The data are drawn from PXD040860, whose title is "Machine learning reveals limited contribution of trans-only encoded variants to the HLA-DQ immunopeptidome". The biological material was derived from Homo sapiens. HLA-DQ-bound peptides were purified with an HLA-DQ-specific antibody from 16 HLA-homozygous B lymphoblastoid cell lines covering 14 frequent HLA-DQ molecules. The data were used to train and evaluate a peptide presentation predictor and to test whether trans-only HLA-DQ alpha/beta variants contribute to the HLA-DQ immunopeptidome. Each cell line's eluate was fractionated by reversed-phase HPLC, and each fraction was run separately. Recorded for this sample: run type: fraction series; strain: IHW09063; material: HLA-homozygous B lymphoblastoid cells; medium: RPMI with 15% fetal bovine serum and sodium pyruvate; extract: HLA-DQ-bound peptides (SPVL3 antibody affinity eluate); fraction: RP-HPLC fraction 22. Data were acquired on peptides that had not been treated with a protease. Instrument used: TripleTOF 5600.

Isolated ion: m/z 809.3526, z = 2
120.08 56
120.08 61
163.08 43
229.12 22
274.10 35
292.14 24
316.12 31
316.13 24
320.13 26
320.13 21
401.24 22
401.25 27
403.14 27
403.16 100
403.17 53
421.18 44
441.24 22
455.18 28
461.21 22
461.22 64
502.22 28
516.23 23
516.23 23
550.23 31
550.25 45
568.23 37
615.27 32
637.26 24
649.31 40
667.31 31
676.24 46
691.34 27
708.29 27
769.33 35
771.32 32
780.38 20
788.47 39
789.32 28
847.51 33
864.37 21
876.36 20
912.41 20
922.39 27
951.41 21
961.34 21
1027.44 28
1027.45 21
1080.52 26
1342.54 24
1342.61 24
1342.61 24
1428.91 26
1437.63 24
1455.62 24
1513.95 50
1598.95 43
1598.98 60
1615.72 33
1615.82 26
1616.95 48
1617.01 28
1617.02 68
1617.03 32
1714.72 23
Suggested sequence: GDFTFVSSADAEDLSG
Confidence: confident
Molecular formula: C69H100N16O29; Bond coverage: 9 of 15; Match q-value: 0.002; From protein: Protein YIPF4 (YIPF4, Q9BSR8); Position in protein: 15-30; Measured neutral mass: 1616.691 Da
Interpreted peaks: 163.08 -> y2+ +SG | 864.37 -> y9+ | 951.41 -> y10+ +S | 320.13 -> b3+ +GDF | 421.18 -> b4+ +T | 568.23 -> b5+ +F | 667.31 -> b6+ +V | 912.41 -> b9+ +SSA | 1027.44 -> b10+ +D | 1342.54 -> b13+ +AED | 1455.62 -> b14+ +L | 502.22 -> y5-H2O+ | 403.16 -> b4-H2O+ | 550.23 -> b5-H2O+ | 649.31 -> b6-H2O+ | 1437.63 -> b14-H2O+ | 292.14 -> a3+ | 316.12 -> internal-DAE | 120.08 -> imm. F